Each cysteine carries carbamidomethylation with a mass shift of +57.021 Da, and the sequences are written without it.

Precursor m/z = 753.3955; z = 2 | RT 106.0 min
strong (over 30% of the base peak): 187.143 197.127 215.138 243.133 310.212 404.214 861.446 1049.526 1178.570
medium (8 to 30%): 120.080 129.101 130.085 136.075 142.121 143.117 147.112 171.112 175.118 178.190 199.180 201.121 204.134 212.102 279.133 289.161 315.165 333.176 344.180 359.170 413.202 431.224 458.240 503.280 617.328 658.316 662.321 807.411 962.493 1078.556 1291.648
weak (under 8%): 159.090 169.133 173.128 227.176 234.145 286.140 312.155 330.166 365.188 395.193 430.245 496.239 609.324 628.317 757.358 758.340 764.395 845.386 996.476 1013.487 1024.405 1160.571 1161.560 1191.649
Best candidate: LTIESTPFNVAEGK
Probability correct: 0.99
Modified residues: none | Elemental formula: C67H108N16O23 | Precursor mass error: -0.6 ppm | Matched intensity: 74% | Neutral mass: 1504.776 Da | Residues the ladder does not order: L1-T2
Peak labels: 147.112 = y1 | 204.134 = y2 | 333.176 = y3 | 404.214 = y4 | 503.280 = y5 | 617.328 = y6 | 764.395 = y7 | 861.446 = y8 | 431.224 = y8^2 | 962.493 = y9 | 1049.526 = y10 | 1178.570 = y11 | 1291.648 = y12 | 215.138 = b2 | 129.101 = y1-H2O | 130.085 = y1-NH3 | 315.165 = y3-H2O | 1160.571 = y11-H2O | 1161.560 = y11-NH3 | 197.127 = b2-H2O | 310.212 = b3-H2O | 187.143 = a2 | 143.117 = internal VA-CO | 171.112 = internal VA | 243.133 = internal IE | 286.140 = internal STP | 312.155 = internal IES-H2O | 330.166 = internal IES | 344.180 = internal TIE | 359.170 = internal PFN | 458.240 = internal PFNV | 658.316 = internal PFNVAE | 120.080 = F immonium

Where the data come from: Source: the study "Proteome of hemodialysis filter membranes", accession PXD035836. Sample from Homo sapiens. Experimental condition: material: hemodialysis membrane eluate; clinical group: end stage renal disease; treatment: hemodialysis; extract: chaotropic buffer elution; method: Orbitrap Fusion Lumos. Protein digestion was performed with trypsin. Fragmentation was done with HCD.